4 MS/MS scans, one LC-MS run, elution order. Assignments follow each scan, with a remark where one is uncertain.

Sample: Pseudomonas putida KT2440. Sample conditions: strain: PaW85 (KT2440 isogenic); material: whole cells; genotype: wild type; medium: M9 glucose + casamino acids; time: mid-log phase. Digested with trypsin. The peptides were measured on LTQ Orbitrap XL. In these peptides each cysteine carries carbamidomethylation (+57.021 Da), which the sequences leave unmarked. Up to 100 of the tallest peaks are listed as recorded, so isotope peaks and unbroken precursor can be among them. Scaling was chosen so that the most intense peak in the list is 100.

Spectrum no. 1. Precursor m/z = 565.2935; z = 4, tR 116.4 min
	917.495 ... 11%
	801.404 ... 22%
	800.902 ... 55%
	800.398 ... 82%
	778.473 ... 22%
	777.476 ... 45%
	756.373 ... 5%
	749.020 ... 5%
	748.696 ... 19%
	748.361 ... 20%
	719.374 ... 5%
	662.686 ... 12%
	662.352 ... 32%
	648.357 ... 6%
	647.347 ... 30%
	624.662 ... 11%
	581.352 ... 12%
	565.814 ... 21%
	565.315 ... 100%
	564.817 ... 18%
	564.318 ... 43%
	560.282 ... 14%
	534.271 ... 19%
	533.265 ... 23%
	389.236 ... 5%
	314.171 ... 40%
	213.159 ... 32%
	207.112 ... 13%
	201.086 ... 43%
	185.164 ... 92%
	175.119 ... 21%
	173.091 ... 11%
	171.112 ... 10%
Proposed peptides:
- IVAELMPHYGAHCPVAVVHR with an M+2 precursor | 90%
Calculated monoisotopic mass: 2255.1456 Da
Share of listed intensity explained: 56%
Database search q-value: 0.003
Protein match: Precorrin-4 C(11)-methyltransferase (cobM, Q88HF0)
Protein positions: 171-190
Species: Pseudomonas putida
Assigned peaks: y1 (175.119), y5 (581.352), y7 (777.476), y7²⁺ (389.236), y14²⁺ (800.398), b2 (213.159), a2 (185.164), precursor-H2O⁴⁺ (560.282), int VA (171.112), int AE-CO (173.091), int AE (201.086), int AEL (314.171), y7 13C (778.473), y14²⁺ 13C (800.902), y14²⁺ 13C2 (801.404)

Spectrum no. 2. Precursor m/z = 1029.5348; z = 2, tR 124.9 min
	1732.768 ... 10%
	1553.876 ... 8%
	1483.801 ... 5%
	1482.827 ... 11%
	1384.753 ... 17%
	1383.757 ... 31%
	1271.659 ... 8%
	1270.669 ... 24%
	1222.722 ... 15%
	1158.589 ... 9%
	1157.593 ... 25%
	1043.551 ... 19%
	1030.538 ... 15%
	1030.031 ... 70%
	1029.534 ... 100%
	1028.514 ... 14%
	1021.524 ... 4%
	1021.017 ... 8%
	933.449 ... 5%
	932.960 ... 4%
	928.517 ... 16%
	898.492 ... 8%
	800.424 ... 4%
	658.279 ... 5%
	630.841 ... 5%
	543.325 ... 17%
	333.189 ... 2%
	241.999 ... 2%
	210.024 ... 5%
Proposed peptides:
- FDGNAAVLLNN(+0.98)KQEPIGTR | 98%
Calculated monoisotopic mass: 2057.0542 Da
Share of listed intensity explained: 84%
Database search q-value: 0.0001
Protein match: Large ribosomal subunit protein uL14 (rplN, Q88QM5)
Protein positions: 79-97
Species: Pseudomonas putida
Assigned peaks: y3 (333.189), y5 (543.325), y7 (800.424), y8 (928.517), y9 (1043.551), y10 (1157.593), y11 (1270.669), y12 (1383.757), y13 (1482.827), y14 (1553.876), y17²⁺ (898.492), b7-NH3 (658.279), precursor-NH3²⁺ (1021.017), precursor²⁺ (1029.534), precursor-NH3²⁺ 13C (1021.524), precursor²⁺ 13C (1030.031), precursor²⁺ 13C2 (1030.538), y10 13C (1158.589), y12 13C (1384.753)

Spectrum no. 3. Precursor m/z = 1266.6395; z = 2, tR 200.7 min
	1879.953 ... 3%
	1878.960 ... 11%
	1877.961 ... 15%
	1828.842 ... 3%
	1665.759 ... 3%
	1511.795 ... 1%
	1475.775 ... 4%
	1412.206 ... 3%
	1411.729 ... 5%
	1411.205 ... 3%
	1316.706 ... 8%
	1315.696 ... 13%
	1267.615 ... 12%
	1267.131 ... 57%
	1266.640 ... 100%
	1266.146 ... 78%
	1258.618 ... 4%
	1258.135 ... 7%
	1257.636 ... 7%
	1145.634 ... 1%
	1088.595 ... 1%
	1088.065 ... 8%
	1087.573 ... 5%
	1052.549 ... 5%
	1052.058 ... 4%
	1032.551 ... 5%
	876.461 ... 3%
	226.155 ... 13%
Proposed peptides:
- NAGDAPKPYAAGSWGPMSSIALITR with an M+1 precursor | 90%
Calculated monoisotopic mass: 2530.2638 Da
Share of listed intensity explained: 79%
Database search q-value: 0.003
Protein match: Glucose-6-phosphate 1-dehydrogenase (zwfA, Q88P31)
Protein positions: 456-480
Species: Pseudomonas putida
Assigned peaks: y11 (1145.634), y14 (1475.775), y18 (1877.961), y20²⁺ (1052.058), y21²⁺ (1087.573), precursor-NH3²⁺ (1257.636), precursor²⁺ (1266.146), y21²⁺ 13C (1088.065), precursor-NH3²⁺ 13C (1258.135), precursor²⁺ 13C (1266.640), precursor²⁺ 13C2 (1267.131), y18 13C (1878.960), y18 13C2 (1879.953)

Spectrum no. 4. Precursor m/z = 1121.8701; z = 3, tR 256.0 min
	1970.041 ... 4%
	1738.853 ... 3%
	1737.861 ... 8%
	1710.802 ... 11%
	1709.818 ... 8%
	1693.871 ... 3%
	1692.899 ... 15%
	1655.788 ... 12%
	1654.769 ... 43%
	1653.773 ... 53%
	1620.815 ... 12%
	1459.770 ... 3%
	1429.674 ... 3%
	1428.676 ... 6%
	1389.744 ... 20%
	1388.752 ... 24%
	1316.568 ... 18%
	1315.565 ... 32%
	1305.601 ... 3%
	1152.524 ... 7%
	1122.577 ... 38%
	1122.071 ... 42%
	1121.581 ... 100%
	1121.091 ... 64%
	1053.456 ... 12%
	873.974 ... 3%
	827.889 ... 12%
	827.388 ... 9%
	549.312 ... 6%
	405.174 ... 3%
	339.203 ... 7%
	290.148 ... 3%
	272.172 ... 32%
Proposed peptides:
- AFAAGADIKEMAELQYPQIYVDDLFSDADR with an M+1 precursor | 60%
- anything else | 40%
Assigned peaks: y9 (1053.456), y10 (1152.524), y11 (1315.565), y12 (1428.676), y14 (1653.773), y14²⁺ (827.388), b3 (290.148), b13 (1305.601), b16 (1709.818), int PQI (339.203), y14²⁺ 13C (827.889), y11 13C (1316.568), y12 13C (1429.674), y14 13C (1654.769)